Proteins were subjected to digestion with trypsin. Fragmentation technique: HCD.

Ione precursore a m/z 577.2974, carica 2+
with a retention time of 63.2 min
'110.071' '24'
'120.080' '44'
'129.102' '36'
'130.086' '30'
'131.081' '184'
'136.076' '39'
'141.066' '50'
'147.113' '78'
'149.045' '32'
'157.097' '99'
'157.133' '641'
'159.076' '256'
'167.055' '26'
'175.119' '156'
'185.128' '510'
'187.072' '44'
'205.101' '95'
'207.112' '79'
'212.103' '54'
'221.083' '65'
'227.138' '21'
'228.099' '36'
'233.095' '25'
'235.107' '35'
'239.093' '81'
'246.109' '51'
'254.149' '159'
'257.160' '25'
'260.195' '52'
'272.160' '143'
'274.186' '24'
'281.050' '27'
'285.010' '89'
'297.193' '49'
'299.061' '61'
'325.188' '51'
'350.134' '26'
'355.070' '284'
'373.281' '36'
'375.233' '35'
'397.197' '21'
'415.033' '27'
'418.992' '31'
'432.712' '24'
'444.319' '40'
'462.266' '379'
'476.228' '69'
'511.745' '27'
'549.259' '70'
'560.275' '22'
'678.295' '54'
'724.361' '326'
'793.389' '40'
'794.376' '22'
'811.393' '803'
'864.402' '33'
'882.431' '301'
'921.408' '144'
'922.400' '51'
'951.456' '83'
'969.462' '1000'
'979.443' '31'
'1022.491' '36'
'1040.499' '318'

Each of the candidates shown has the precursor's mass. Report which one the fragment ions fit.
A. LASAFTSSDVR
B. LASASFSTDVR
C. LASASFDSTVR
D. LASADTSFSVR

Answer: C
Matched b and y ions per candidate: 8 for A, 9 for B, 11 for C and 8 for D.

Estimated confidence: 99%
Fragment assignments: 120.080 = imm F | 131.081 = int AS-CO | 141.066 = int AS-H2O | 157.133 = a2 | 159.076 = int AS | 175.119 = y1 | 185.128 = b2 | 207.112 = int SF-CO | 228.099 = int SAS-H2O | 235.107 = int SF | 246.109 = int SAS | 254.149 = b3-H2O | 257.160 = y2-NH3 | 272.160 = b3 | 274.186 = y2 | 325.188 = b4-H2O | 350.134 = int SFD | 375.233 = y3 | 397.197 = y7-H2O++ | 432.712 = y8-H2O++ | 462.266 = y4 | 476.228 = y9-H2O++ | 511.745 = y10-H2O++ | 724.361 = y6 | 793.389 = y7-H2O | 811.393 = y7 | 882.431 = y8 | 951.456 = y9-H2O | 969.462 = y9 | 1022.491 = y10-H2O | 1040.499 = y10